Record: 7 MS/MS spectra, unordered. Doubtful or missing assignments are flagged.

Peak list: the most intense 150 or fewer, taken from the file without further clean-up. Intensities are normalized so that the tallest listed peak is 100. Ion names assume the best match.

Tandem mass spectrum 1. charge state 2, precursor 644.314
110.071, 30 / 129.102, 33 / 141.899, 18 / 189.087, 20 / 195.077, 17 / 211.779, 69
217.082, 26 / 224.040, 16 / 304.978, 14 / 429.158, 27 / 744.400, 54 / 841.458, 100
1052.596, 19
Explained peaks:
y7	841.46
y6	744.40
y1-H2O	129.10
immonium H	110.07
b4-H2O	429.16
int(TD)	217.08
int(TD-CO)	189.09
Proposed peptides:
#1 ETDTPPLSYHK | low

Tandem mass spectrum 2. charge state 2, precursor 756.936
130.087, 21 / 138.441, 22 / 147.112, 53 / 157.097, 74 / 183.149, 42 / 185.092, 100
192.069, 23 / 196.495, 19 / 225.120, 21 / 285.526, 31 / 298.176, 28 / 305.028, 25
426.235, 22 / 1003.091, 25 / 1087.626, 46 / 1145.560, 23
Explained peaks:
b2	185.09
a2	157.10
y1	147.11
y10	1087.63
b3	298.18
b4	426.24
y1-NH3	130.09
Proposed peptides:
#1 SPIQTTGQLVDLIK | high
Modified residues: none | Monoisotopic mass: 1511.8559 Da | Intensity explained: 60%

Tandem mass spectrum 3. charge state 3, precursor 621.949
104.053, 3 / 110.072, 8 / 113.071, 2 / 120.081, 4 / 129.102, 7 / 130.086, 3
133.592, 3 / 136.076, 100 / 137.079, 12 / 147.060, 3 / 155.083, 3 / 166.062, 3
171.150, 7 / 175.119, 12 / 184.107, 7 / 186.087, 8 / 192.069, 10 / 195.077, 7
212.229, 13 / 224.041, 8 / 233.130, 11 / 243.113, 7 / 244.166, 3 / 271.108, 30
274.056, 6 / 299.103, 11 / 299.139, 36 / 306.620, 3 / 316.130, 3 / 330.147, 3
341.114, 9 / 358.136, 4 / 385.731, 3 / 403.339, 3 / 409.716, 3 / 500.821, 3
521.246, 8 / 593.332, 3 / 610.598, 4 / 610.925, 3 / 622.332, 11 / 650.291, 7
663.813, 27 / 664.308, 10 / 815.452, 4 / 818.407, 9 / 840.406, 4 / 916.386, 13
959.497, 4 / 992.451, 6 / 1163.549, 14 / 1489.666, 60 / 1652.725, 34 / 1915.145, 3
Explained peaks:
immonium Y	136.08
y11	1489.67
y12	1652.73
y10^2+	663.81
y9	1163.55
immonium Y iso1	137.08
y1	175.12
y10^2+ iso1	664.31
y4	521.25
a2	184.11
y5	650.29
b2-NH3	195.08
b3-NH3	358.14
Proposed peptides:
#1 NPYYYLREDEATC[+71.0371]R | high

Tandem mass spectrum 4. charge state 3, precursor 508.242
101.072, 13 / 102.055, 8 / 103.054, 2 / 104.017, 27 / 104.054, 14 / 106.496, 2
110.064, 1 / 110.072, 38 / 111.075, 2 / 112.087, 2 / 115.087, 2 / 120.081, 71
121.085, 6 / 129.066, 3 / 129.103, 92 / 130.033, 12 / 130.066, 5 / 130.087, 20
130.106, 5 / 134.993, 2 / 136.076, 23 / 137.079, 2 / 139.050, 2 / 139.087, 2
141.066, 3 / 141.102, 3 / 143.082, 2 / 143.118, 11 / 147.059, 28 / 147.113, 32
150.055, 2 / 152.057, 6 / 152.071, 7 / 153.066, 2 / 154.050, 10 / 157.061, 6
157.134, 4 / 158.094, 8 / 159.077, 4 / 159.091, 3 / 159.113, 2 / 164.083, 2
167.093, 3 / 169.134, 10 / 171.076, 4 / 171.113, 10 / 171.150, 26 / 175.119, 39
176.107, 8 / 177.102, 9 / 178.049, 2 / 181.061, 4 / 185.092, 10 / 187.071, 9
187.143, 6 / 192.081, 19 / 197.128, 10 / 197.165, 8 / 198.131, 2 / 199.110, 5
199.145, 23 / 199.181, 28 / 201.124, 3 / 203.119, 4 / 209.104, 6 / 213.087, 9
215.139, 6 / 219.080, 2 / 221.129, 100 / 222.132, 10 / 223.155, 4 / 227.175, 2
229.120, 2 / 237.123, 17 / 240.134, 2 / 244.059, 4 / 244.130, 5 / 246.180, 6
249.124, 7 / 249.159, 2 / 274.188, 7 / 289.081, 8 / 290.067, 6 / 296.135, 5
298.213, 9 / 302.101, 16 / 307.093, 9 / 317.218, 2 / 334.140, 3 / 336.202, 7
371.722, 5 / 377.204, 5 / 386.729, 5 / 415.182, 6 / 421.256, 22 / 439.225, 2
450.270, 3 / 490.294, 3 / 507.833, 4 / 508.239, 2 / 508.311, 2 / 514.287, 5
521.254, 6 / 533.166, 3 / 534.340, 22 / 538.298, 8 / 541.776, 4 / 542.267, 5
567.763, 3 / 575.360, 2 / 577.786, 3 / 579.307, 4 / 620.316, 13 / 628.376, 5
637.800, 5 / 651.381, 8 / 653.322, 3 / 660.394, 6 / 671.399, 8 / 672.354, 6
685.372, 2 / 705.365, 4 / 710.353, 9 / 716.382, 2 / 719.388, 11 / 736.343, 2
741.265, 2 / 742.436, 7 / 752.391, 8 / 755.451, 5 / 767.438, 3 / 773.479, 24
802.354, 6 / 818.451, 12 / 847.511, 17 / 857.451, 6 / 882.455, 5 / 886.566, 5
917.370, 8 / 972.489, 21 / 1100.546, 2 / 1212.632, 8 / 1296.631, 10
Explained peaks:
a2	221.13
immonium F	120.08
y1	175.12
immonium H	110.07
y4	534.34
y3	421.26
y8	972.49
int(DDA)	302.10
immonium Q	101.07
a2 iso1	222.13
y5	671.40
y1-NH3	158.09
y6	742.44
b2	249.12
y2	274.19
y5^2+	336.20
immonium F iso1	121.09
y10^2+	637.80
y9-NH3^2+	542.27
y6^2+	371.72
y9-H2O^2+	541.78
int(C[+71.0371]QDD)	533.17
immonium R-NH3	112.09
parent^3+	508.24
y9	1100.55
immonium H iso1	111.08
Proposed peptides:
#1 TFC[+71.0371]QDDAHIFVR | high

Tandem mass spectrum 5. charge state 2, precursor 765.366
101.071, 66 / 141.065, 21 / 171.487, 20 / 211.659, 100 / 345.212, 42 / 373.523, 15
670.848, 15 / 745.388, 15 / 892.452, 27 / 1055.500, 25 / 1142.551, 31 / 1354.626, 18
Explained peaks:
immonium Q	101.07
y3	345.21
y10	1142.55
y8	892.45
y9	1055.50
b2-H2O	141.07
y12-NH3	1354.63
y7	745.39
Proposed peptides:
#1 ASQTSYFNANTPTK | high
Modified residues: none | Monoisotopic mass: 1528.7158 Da | Intensity explained: 62%

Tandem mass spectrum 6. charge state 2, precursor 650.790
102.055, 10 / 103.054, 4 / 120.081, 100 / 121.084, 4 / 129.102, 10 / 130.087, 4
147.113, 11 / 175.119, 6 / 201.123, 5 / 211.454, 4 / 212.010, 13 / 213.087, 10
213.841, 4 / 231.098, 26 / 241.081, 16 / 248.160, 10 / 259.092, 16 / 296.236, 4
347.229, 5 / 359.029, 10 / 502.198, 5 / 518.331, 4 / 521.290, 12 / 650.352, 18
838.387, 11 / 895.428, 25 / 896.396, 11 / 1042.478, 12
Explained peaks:
immonium F	120.08
a2	231.10
y9	895.43
b2-H2O	241.08
b2	259.09
y10	1042.48
y5	521.29
y8	838.39
y1	147.11
y1-H2O	129.10
a1	102.06
y2	248.16
y3	347.23
b5-H2O	502.20
int(VT)	201.12
immonium F iso1	121.08
y1-NH3	130.09
Proposed peptides:
#1 EEFGGMESSVTK | very high
Modified residues: none | Monoisotopic mass: 1299.5653 Da | Intensity explained: 76%

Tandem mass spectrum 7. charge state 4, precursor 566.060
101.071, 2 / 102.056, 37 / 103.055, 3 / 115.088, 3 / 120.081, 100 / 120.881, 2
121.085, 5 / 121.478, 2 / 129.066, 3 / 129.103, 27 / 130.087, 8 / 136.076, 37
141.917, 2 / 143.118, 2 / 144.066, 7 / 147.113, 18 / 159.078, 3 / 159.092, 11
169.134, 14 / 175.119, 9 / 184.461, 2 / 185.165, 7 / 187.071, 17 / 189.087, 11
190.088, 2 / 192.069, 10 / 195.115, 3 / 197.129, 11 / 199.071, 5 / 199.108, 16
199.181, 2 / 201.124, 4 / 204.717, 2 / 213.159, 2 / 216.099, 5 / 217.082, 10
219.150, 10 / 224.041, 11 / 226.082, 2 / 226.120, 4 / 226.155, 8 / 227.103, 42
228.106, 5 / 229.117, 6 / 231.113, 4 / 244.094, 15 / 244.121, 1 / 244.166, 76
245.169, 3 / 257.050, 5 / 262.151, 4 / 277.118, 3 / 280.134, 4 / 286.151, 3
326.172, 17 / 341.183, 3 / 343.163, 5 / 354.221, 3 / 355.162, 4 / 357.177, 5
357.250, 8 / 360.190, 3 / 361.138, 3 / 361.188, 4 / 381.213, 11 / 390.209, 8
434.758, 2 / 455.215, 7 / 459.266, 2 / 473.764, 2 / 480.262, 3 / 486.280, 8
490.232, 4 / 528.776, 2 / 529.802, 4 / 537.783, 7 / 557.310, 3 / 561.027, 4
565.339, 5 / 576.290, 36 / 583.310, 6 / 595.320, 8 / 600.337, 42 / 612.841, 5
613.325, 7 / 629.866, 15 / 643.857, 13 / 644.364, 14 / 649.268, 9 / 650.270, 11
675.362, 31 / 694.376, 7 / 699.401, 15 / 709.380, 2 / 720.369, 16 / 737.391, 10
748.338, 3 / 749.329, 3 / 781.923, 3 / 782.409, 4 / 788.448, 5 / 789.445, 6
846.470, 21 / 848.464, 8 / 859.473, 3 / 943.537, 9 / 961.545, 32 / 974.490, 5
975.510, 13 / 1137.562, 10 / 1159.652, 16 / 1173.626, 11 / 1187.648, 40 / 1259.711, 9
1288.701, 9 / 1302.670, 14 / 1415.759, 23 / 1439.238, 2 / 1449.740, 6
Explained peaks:
immonium F	120.08
y2	244.17
y5	600.34
int(PE)	227.10
b10	1187.65
immonium Y	136.08
a1	102.06
b8	961.55
y1-H2O	129.10
b12	1415.76
y7	846.47
y1	147.11
int(PEV)	326.17
b6	720.37
int(PE-CO)	199.11
a10	1159.65
y6	699.40
int(NE)	244.09
b11^2+ iso1	644.36
b11^2+	643.86
y8	975.51
b8-H2O	943.54
y1-NH3	130.09
y2-H2O	226.16
b7	848.46
y3	357.25
int(PEVE)	455.22
y5-NH3	583.31
int(EV)	229.12
int(VNE)	343.16
int(NE-CO)	216.10
immonium F iso1	121.09
int(PE) iso1	228.11
int(NEL)	357.18
int(EFVN)	490.23
b9^2+	529.80
int(FVN)	361.19
int(LS)	201.12
b2	286.15
y2 iso1	245.17
int(EF)	277.12
b13^2+	781.92
int(SA)	159.08
b5	557.31
int(NE-H2O)	226.08
Proposed peptides:
#1 ERLSAYKIPEVEFVNELPK | very high
Modified residues: none | Monoisotopic mass: 2260.2103 Da | Intensity explained: 61%

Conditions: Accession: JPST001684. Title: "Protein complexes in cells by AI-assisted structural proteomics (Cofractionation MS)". Organism: Bacillus subtilis subsp. subtilis str. 168. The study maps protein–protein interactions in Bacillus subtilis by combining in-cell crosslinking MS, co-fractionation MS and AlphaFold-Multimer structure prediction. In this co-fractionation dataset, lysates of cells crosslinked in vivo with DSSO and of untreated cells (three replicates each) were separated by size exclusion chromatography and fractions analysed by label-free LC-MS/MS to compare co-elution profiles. Digestion protease: trypsin. Acquired on Q Exactive.